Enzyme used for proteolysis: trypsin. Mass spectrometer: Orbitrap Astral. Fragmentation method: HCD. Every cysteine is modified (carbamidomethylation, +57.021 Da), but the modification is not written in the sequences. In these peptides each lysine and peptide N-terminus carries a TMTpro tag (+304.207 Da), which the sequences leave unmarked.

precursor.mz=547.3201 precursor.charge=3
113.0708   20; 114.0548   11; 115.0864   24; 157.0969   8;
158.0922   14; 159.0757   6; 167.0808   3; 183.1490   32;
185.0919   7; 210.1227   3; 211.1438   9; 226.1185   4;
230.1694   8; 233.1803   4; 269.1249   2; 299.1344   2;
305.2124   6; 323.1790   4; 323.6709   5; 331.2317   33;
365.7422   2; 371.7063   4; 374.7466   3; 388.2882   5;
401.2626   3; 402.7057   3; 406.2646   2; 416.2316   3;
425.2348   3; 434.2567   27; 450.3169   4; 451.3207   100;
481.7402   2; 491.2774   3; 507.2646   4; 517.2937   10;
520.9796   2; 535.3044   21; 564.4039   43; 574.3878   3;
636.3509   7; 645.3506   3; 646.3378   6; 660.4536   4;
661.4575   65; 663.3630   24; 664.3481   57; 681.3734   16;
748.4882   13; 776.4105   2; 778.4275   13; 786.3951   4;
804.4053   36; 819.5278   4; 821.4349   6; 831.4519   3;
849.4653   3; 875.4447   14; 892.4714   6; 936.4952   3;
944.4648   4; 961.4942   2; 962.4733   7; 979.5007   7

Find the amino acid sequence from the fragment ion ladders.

From precursor m/z 547.3201 and charge 3+, the neutral mass comes to 1638.938 Da.

The y-ion series, read from the C-terminus, with a start of 19.018 (water plus a proton):
y1 451.3207: +432.3029 = K(+304.21)
y2 564.4039: +113.0832 = L/I
y3 661.4575: +97.0536 = P
y4 748.4882: +87.0307 = S
y5 819.5278: +71.0396 = A
From: last y ion; to: whole peptide (MH+); difference: 820.42 = unidentified residues

b-ion ladder, read starting at the N-terminus, from a single proton (1.007):
b1 434.2567: +433.2494 = E with the terminal +304.21
b2 535.3044: +101.0477 = T
b3 664.3481: +129.0437 = E
b4 821.4349: +157.0868 = R(+0.98)
b5 892.4714: +71.0365 = A
b6 979.5007: +87.0293 = S
MH+ minus water minus the last b ion: 642.43 = unidentified residues

So the match is ETER(cit)ASPIK, and its mass works out to 1638.944 Da. The ladders do not distinguish L from I.

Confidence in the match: probable, 90%
Matched peaks:
| m/z | ion |
|---|---|
| 157.0969 | internal SP-CO |
| 159.0757 | internal AS |
| 167.0808 | internal SP-H2O |
| 183.1490 | internal PI-CO |
| 185.0919 | internal SP |
| 211.1438 | internal PI |
| 305.2124 | intact tag |
| 331.2317 | y3++ |
| 365.7422 | y4-H2O++ |
| 374.7466 | y4++ |
| 401.2626 | y5-H2O++ |
| 402.7057 | b4-NH3++ |
| 406.2646 | a1 |
| 434.2567 | b1 |
| 451.3207 | y1 |
| 481.7402 | b6-NH3++ |
| 517.2937 | b2-H2O |
| 535.3044 | b2 |
| 564.4039 | y2 |
| 636.3509 | a3 |
| 646.3378 | b3-H2O |
| 661.4575 | y3 |
| 664.3481 | b3 |
| 748.4882 | y4 |
| 804.4053 | b4-NH3 |
| 819.5278 | y5 |
| 821.4349 | b4 |
| 875.4447 | b5-NH3 |
| 892.4714 | b5 |
| 961.4942 | b6-H2O |
| 962.4733 | b6-NH3 |
| 979.5007 | b6 |